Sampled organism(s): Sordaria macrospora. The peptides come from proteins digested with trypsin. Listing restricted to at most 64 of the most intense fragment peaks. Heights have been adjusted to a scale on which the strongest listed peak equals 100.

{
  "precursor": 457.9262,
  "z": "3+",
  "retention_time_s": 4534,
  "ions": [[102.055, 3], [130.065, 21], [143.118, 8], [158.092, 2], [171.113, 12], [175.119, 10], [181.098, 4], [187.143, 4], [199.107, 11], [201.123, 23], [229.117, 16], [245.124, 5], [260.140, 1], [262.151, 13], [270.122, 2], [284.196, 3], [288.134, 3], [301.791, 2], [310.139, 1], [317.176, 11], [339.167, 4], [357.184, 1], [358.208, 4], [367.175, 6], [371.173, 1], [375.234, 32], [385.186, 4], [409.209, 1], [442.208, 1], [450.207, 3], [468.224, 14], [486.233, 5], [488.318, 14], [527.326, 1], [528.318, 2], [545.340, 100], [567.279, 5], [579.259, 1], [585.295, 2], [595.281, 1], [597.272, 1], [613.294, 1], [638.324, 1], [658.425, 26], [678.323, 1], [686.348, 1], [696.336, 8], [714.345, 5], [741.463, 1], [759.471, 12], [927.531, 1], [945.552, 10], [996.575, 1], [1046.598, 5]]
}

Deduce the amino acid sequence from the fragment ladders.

Converting the precursor at m/z 457.9262 (3+) to neutral mass gives 1370.757 Da.

Take water plus a proton (19.018) as the start and read the y series from the C-terminus:
y1 175.119: +156.101 = R
y2 262.151: +87.032 = S
y3 375.234: +113.083 = L/I
y4 488.318: +113.084 = L/I
y5 545.340: +57.022 = G
y6 658.425: +113.085 = L/I
y7 759.471: +101.046 = T
y8 945.552: +186.081 = W
y9 1046.598: +101.046 = T
MH+ exceeds the last y ion by 325.17, corresponding to an unread stretch

For the b series, read from the N-terminus and start from a proton (1.007):
b2 229.117: +228.110 = tentatively D + L/I, or E + V, or M + P, order unknown
b(n) 613.294: +384.177 = an unread stretch
b(n) 714.345: +101.051 = T

Given the precursor mass, the b ion at 229.117 and the y ion at 1046.598 break bonds that are 97.06 apart: P

Result: {228.110}PTWTLGLLSR, incomplete where a mass is shown. Any L could be I.

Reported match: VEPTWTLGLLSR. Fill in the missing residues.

The gap of 228.110 is VE, calculated 228.111.
Whole peptide: calculated 1370.756 Da, measured 1370.757.

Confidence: 99%
Identified fragments:
Imm-E: 102.055
internal LG-28: 143.118
y1-17: 158.092
internal LG: 171.113
y1: 175.119
internal PT-18: 181.098
internal PT: 199.107
a2: 201.123
b2: 229.117
y2-17: 245.124
internal TW-28: 260.140
y2: 262.151
internal TW-18: 270.122
internal LGL: 284.196
internal TW: 288.134
y3-17: 358.208
internal PTW-18: 367.175
y3: 375.234
internal PTW: 385.186
b4-18: 409.209
internal PTWT: 486.233
y4: 488.318
y5-18: 527.326
y5-17: 528.318
y5: 545.340
b5-18: 595.281
b5: 613.294
y6: 658.425
a6: 686.348
b6-18: 696.336
b6: 714.345
y7-18: 741.463
y7: 759.471
y8-18: 927.531
y8: 945.552
y9: 1046.598